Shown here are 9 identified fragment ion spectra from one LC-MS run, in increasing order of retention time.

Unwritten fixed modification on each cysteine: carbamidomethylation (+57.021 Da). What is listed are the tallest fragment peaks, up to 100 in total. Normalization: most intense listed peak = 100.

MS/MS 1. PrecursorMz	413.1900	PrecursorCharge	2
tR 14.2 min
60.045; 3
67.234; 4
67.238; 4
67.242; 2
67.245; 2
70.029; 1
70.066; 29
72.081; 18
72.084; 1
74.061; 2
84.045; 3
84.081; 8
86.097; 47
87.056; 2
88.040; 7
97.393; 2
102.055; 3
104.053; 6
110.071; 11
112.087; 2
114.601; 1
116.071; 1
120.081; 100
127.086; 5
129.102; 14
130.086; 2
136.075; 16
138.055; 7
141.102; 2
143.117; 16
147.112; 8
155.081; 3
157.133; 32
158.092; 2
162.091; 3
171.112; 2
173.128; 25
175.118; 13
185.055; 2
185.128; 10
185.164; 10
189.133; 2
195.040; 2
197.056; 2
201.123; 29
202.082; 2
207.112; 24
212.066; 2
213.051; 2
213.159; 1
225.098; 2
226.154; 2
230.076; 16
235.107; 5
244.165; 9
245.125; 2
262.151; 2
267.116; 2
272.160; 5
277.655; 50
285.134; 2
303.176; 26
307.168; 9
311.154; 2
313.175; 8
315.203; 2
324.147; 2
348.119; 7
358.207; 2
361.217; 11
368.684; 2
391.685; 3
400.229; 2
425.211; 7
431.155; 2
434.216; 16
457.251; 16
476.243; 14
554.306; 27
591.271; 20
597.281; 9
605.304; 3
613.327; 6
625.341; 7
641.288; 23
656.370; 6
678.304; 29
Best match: FSDDVSR
Chance of being right: 99%
Runners-up: n/a
PTMs: none; Chemical formula: C34H52N10O14; Matched intensity: 29%; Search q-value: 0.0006; Source protein: glutamate dehydrogenase [NAD(P)(+)] (NEZAVI_LOCUS13848, A0A9P0HQ11)
Fragment annotation: 175.118 [y1]; 262.151 [y2]; 361.217 [y3]; 476.243 [y4]; 591.271 [y5]; 678.304 [y6]; 235.107 [b2]; 158.092 [y1-NH3]; 245.125 [y2-NH3]; 207.112 [a2]; 60.045 [immonium S]; 72.081 [immonium V]; 88.040 [immonium D]; 112.087 [immonium R-NH3]; 120.081 [immonium F]

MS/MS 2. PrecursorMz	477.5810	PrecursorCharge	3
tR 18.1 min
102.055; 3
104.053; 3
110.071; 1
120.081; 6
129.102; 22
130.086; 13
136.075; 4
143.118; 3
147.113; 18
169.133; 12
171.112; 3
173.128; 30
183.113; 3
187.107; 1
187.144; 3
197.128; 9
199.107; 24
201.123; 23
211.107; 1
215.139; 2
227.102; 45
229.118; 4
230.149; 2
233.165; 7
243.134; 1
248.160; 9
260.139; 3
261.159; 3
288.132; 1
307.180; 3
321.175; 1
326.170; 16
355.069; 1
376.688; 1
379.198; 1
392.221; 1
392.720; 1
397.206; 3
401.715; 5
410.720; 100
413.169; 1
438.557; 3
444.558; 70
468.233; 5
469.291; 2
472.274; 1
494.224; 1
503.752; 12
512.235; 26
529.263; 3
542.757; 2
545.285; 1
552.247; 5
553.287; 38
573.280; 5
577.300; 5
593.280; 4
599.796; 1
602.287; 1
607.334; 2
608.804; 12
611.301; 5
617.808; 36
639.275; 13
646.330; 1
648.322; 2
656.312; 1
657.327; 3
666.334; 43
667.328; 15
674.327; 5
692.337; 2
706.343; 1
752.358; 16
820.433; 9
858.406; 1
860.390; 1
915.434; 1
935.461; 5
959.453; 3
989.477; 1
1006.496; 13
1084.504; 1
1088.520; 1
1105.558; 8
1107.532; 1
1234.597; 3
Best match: VPEVADSRPTMTK
Chance of being right: 99%
Runners-up: n/a
PTMs: none; Chemical formula: C60H103N17O21S; Matched intensity: 78%; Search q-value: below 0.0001; Source protein: Uncharacterized protein (NEZAVI_LOCUS11039, A0A9P0MP64)
Fragment annotation: 147.113 [y1]; 248.160 [y2]; 379.198 [y3]; 577.300 [y5]; 820.433 [y7]; 410.720 [y7 2+]; 935.461 [y8]; 468.233 [y8 2+]; 1006.496 [y9]; 503.752 [y9 2+]; 1105.558 [y10]; 553.287 [y10 2+]; 1234.597 [y11]; 617.808 [y11 2+]; 666.334 [y12 2+]; 444.558 [y12 3+]; 197.128 [b2]; 326.170 [b3]; 611.301 [b6]; 129.102 [y1-H2O]; 130.086 [y1-NH3]; 230.149 [y2-H2O]; 401.715 [y7-H2O 2+]; 989.477 [y9-NH3]; 608.804 [y11-H2O 2+]; 657.327 [y12-H2O 2+]; 169.133 [a2]; 143.118 [internal VA-CO]; 171.112 [internal VA]; 199.107 [internal PT]; 201.123 [internal EV-CO]; 211.107 [internal EV-H2O]; 227.102 [internal PE]; 229.118 [internal EV]; 397.206 [internal PEVA]; 512.235 [internal PEVAD]; 102.055 [immonium E]; 104.053 [immonium M]

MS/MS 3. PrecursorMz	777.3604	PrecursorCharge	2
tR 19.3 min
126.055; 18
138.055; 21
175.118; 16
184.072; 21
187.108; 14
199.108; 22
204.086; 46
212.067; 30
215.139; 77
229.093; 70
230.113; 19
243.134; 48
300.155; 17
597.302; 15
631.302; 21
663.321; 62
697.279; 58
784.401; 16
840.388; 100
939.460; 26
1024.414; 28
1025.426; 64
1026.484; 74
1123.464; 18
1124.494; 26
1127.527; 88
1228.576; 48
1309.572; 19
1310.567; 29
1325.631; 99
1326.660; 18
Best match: NNPTTSVNESSTFR
Chance of being right: 99%
Runners-up: n/a
PTMs: none; Chemical formula: C63H100N20O26; Matched intensity: 55%; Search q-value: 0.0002; Source protein: Ubiquitin-like domain-containing protein (NEZAVI_LOCUS3347, A0A9P0E2A8)
Fragment annotation: 175.118 [y1]; 597.302 [y5]; 840.388 [y7]; 939.460 [y8]; 1026.484 [y9]; 1127.527 [y10]; 1228.576 [y11]; 1325.631 [y12]; 663.321 [y12 2+]; 229.093 [b2]; 212.067 [b2-NH3]; 187.108 [internal SV]; 199.108 [internal PT]; 300.155 [internal PTT]

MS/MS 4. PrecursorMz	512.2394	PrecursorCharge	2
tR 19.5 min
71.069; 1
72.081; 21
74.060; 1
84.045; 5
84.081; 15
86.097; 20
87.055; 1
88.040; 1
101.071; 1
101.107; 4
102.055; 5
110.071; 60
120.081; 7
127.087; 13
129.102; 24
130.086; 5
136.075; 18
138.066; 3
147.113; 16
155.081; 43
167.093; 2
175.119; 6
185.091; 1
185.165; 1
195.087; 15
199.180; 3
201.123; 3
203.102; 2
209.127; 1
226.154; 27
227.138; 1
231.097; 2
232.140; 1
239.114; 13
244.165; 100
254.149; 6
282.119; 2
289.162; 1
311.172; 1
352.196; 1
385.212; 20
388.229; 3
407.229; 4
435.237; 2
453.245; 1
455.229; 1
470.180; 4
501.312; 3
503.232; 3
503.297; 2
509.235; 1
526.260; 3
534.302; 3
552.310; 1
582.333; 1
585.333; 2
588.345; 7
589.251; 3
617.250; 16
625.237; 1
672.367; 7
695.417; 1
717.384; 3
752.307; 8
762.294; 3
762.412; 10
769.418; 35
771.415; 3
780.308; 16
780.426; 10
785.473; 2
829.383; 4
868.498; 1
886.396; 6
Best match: HGSMGFYPK
Chance of being right: 99%
Runners-up: n/a
PTMs: none; Chemical formula: C47H66N12O12S; Matched intensity: 55%; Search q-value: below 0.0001; Source protein: 60S ribosomal protein L3 (NEZAVI_LOCUS2120, A0A9P0E530)
Fragment annotation: 147.113 [y1]; 244.165 [y2]; 407.229 [y3]; 829.383 [y7]; 886.396 [y8]; 195.087 [b2]; 282.119 [b3]; 470.180 [b5]; 617.250 [b6]; 780.308 [b7]; 129.102 [y1-H2O]; 130.086 [y1-NH3]; 226.154 [y2-H2O]; 227.138 [y2-NH3]; 762.294 [b7-H2O]; 167.093 [a2]; 589.251 [a6]; 503.232 [precursor-H2O 2+]; 84.081 [immonium K-NH3]; 101.107 [immonium K]; 110.071 [immonium H]; 120.081 [immonium F]; 136.075 [immonium Y]
Apparently also in the isolation window: HTLTVIDPK/2 at m/z 512.30, with 239.114 [b2]; 352.196 [b3]; 453.245 [b4]; 552.310 [b5]; 780.426 [b7]; 785.473 [y7]

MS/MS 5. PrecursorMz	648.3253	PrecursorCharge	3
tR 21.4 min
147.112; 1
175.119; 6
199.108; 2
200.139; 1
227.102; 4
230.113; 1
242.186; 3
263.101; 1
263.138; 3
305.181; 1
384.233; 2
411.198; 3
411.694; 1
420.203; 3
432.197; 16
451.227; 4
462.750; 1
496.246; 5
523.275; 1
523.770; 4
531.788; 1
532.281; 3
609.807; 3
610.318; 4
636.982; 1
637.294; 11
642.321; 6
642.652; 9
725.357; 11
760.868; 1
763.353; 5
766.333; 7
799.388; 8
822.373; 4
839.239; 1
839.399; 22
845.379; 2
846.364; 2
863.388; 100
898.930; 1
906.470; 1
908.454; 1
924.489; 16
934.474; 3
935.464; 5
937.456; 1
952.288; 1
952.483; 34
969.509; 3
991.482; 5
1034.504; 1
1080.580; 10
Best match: QVRPEDNLKPEGEFER
Chance of being right: 99%
Runners-up: n/a
PTMs: none; Chemical formula: C83H131N25O29; Matched intensity: 88%; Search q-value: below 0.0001; Source protein: Uncharacterized protein (NEZAVI_LOCUS3782, A0A9P0H2R7)
Fragment annotation: 175.119 [y1]; 451.227 [y3]; 637.294 [y5]; 766.333 [y6]; 863.388 [y7]; 432.197 [y7 2+]; 991.482 [y8]; 496.246 [y8 2+]; 609.807 [y10 2+]; 384.233 [b3]; 725.357 [b6]; 839.399 [b7]; 420.203 [b7 2+]; 952.483 [b8]; 1080.580 [b9]; 845.379 [y7-H2O]; 846.364 [y7-NH3]; 822.373 [b7-NH3]; 411.198 [b7-H2O 2+]; 411.694 [b7-NH3 2+]; 934.474 [b8-H2O]; 935.464 [b8-NH3]; 531.788 [b9-H2O 2+]; 532.281 [b9-NH3 2+]; 200.139 [a2]; 924.489 [a8]; 642.321 [precursor-H2O 3+]; 642.652 [precursor-NH3 3+]; 199.108 [internal PE-CO]; 227.102 [internal PE]; 242.186 [internal LK]

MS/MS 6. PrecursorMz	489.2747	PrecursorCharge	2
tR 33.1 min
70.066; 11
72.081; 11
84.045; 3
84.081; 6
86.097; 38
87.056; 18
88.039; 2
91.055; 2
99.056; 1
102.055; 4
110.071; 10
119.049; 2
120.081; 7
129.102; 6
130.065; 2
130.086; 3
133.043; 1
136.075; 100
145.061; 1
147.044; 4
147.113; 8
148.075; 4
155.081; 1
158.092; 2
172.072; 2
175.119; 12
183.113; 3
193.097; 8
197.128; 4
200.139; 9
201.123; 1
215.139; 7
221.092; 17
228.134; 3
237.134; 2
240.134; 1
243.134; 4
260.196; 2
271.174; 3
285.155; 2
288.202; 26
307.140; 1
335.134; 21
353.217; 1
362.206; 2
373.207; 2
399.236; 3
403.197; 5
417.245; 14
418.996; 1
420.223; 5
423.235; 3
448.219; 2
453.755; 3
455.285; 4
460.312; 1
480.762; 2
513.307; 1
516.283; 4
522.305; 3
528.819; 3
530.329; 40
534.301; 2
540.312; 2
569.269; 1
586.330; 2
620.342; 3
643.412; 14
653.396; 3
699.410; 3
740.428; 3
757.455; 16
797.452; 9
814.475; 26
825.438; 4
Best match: YGNILEIR
Chance of being right: 99%
Runners-up: n/a
PTMs: none; Chemical formula: C44H72N12O13; Matched intensity: 74%; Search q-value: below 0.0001; Source protein: RRM domain-containing protein (NEZAVI_LOCUS7775, A0A9P0MPF1)
Fragment annotation: 175.119 [y1]; 288.202 [y2]; 417.245 [y3]; 530.329 [y4]; 643.412 [y5]; 757.455 [y6]; 814.475 [y7]; 221.092 [b2]; 335.134 [b3]; 448.219 [b4]; 158.092 [y1-NH3]; 271.174 [y2-NH3]; 399.236 [y3-H2O]; 513.307 [y4-NH3]; 740.428 [y6-NH3]; 797.452 [y7-NH3]; 193.097 [a2]; 307.140 [a3]; 420.223 [a4]; 480.762 [precursor-NH3 2+]; 172.072 [internal GN]; 200.139 [internal NI-CO]; 215.139 [internal LE-CO]; 228.134 [internal NI]; 243.134 [internal LE]; 285.155 [internal GNI]; 84.045 [immonium E-H2O]; 86.097 [immonium L/I]; 87.056 [immonium N]; 102.055 [immonium E]; 136.075 [immonium Y]

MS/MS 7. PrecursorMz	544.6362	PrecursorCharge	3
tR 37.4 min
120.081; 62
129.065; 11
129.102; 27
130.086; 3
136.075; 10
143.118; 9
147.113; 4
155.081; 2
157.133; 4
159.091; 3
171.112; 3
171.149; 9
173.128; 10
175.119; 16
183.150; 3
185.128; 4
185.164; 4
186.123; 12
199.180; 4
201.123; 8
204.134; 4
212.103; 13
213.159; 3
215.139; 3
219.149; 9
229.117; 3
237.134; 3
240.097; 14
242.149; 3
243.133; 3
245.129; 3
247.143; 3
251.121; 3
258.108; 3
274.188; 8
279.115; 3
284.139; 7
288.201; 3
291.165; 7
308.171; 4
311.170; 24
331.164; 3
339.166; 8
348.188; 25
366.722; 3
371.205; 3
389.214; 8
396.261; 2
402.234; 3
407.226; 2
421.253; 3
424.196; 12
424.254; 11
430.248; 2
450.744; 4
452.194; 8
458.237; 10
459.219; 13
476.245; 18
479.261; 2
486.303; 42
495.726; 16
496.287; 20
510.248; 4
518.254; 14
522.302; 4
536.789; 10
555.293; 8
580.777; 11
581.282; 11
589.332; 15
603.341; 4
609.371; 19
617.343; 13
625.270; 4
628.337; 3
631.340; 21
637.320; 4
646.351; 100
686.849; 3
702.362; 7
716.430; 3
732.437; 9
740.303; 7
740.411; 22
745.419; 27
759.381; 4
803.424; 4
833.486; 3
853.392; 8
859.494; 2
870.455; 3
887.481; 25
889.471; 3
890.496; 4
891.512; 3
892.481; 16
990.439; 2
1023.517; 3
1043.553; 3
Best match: GKPNVIMFVGLQGSGK
Chance of being right: 99%
Runners-up: n/a
PTMs: none; Chemical formula: C73H122N20O20S; Matched intensity: 57%; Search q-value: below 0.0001; Source protein: Signal recognition particle 54 kDa protein (NEZAVI_LOCUS11415, A0A9P0HIP5)
Fragment annotation: 147.113 [y1]; 204.134 [y2]; 291.165 [y3]; 348.188 [y4]; 476.245 [y5]; 589.332 [y6]; 646.351 [y7]; 745.419 [y8]; 892.481 [y9]; 1023.517 [y10]; 186.123 [b2]; 496.287 [b5]; 609.371 [b6]; 740.411 [b7]; 887.481 [b8]; 129.102 [y1-H2O]; 130.086 [y1-NH3]; 331.164 [y4-NH3]; 458.237 [y5-H2O]; 459.219 [y5-NH3]; 628.337 [y7-H2O]; 479.261 [b5-NH3]; 870.455 [b8-NH3]; 143.118 [internal GL-CO]; 171.112 [internal GL]; 185.164 [internal VI-CO]; 212.103 [internal PN]; 213.159 [internal VI]; 219.149 [internal FV-CO]; 242.149 [internal LQ]; 245.129 [internal IM]; 247.143 [internal FV]; 251.121 [internal MF-CO]; 279.115 [internal MF]; 311.170 [internal PNV]; 424.254 [internal PNVI]; 555.293 [internal PNVIM]; 702.362 [internal PNVIMF]; 120.081 [immonium F]

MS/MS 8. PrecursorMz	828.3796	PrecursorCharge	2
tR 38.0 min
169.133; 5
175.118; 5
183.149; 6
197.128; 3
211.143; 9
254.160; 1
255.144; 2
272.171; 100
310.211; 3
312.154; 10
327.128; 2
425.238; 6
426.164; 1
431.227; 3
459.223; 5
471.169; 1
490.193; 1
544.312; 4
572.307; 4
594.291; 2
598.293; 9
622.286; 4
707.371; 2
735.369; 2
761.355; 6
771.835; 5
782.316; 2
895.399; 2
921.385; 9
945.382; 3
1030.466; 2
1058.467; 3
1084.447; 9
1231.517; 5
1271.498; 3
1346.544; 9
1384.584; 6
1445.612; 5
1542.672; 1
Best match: LPVDFYCYPNDPR
Chance of being right: 99%
Runners-up: n/a
PTMs: only the fixed ones; Chemical formula: C76H106N18O22S; Matched intensity: 96%; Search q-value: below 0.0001; Source protein: Uncharacterized protein (NEZAVI_LOCUS6972, A0A9P0H7W1)
Fragment annotation: 175.118 [y1]; 272.171 [y2]; 598.293 [y5]; 761.355 [y6]; 921.385 [y7]; 1084.447 [y8]; 1231.517 [y9]; 1346.544 [y10]; 1445.612 [y11]; 1542.672 [y12]; 771.835 [y12 2+]; 211.143 [b2]; 310.211 [b3]; 425.238 [b4]; 572.307 [b5]; 735.369 [b6]; 895.399 [b7]; 1058.467 [b8]; 1384.584 [b11]; 254.160 [y2-H2O]; 255.144 [y2-NH3]; 183.149 [a2]; 544.312 [a5]; 707.371 [a6]; 1030.466 [a8]; 169.133 [internal PV-CO]; 197.128 [internal PV]; 312.154 [internal PVD]; 327.128 [internal PND]; 426.164 [internal DFY]; 459.223 [internal PVDF]; 471.169 [internal FYC]; 490.193 [internal YPND]; 622.286 [internal PVDFY]; 782.316 [internal PVDFYC]

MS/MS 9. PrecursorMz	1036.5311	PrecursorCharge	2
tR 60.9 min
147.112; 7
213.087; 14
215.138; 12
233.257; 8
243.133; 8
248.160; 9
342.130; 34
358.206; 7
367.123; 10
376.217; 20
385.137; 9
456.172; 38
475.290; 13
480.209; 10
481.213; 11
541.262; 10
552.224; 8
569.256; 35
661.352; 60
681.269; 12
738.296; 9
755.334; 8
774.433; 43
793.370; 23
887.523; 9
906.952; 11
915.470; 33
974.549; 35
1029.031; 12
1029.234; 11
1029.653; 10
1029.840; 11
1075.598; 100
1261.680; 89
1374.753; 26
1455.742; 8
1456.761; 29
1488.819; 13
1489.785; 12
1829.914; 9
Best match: ELPDENLWTSILGEVQTK
Chance of being right: 99%
Runners-up: n/a
PTMs: none; Chemical formula: C92H146N22O32; Matched intensity: 80%; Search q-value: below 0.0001; Source protein: Dynein light intermediate chain (NEZAVI_LOCUS5185, A0A9P0EE34)
Fragment annotation: 147.112 [y1]; 248.160 [y2]; 376.217 [y3]; 475.290 [y4]; 661.352 [y6]; 774.433 [y7]; 887.523 [y8]; 974.549 [y9]; 1075.598 [y10]; 1261.680 [y11]; 1374.753 [y12]; 1488.819 [y13]; 1829.914 [y16]; 915.470 [y16 2+]; 243.133 [b2]; 358.206 [y3-H2O]; 906.952 [y16-NH3 2+]; 681.269 [b6-NH3]; 793.370 [b7-H2O]; 215.138 [a2]; 213.087 [internal PD]; 342.130 [internal PDE]; 456.172 [internal PDEN]; 569.256 [internal PDENL]; 755.334 [internal PDENLW]

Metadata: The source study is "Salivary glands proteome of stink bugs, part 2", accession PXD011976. Organism of origin: Nezara viridula. Experimental condition: material: salivary glands; sex and stage: mature female; extract: soluble protein extract, trypsin digest. Digest: trypsin. MS instrument: Q Exactive Plus.